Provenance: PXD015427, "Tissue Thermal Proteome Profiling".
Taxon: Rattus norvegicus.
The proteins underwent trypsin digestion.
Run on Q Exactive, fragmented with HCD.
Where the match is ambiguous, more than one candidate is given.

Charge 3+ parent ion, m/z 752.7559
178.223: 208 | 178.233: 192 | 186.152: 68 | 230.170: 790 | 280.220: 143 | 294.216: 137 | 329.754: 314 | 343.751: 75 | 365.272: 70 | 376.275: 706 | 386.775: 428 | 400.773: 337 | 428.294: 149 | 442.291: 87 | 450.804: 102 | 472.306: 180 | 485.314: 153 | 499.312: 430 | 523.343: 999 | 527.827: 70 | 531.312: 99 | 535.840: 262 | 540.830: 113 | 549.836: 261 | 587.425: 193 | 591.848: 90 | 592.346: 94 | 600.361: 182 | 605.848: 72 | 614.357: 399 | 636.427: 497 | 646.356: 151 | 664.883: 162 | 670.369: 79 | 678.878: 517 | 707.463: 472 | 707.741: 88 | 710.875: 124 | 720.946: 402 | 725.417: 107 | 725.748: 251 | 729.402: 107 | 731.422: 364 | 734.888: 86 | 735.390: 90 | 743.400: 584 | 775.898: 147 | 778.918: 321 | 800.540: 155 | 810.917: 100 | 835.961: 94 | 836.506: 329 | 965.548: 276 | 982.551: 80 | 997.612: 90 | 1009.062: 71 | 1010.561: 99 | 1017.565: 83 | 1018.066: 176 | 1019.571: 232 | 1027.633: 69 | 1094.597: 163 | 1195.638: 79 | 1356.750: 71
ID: (tmt)-K(tmt)VNM(ox)NTEEEALFK(tmt)
Probability correct: 0.99
Runners-up: none in contention
Modifications: a TMT 6/10/11-plex tag on the N-terminus, a TMT 6/10/11-plex tag on K1, oxidation on M4 and a TMT 6/10/11-plex tag on K13; Elemental formula: C91[13C]12H169N20[15N]3O30S; Calculated monoisotopic mass: 2255.2440 Da; Error: +0.8 ppm; Explained intensity: 44%; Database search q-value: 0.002; Protein: L-lactate dehydrogenase C chain (Ldhc, P19629); Residues: 305-317; Organism: Rattus norvegicus; Precursor neutral mass: 2255.246 Da; Residues whose order the peaks leave open: M4-N5
Fragment ions: 230.170 is whole tag, 294.216 is b1²⁺, 343.751 is b2²⁺, 376.275 is y1, 400.773 is b3²⁺, 523.343 is y2, 531.312 is b5²⁺, 587.425 is b1, 636.427 is y3, 646.356 is b7²⁺, 707.463 is y4, 710.875 is b8²⁺, 731.422 is p-CH4SO³⁺, 800.540 is b3, 810.917 is b10²⁺, 836.506 is y5, 965.548 is y6, 997.612 is b5-CH4SO, 1094.597 is y7, 1195.638 is y8, 1356.750 is b8-CH4SO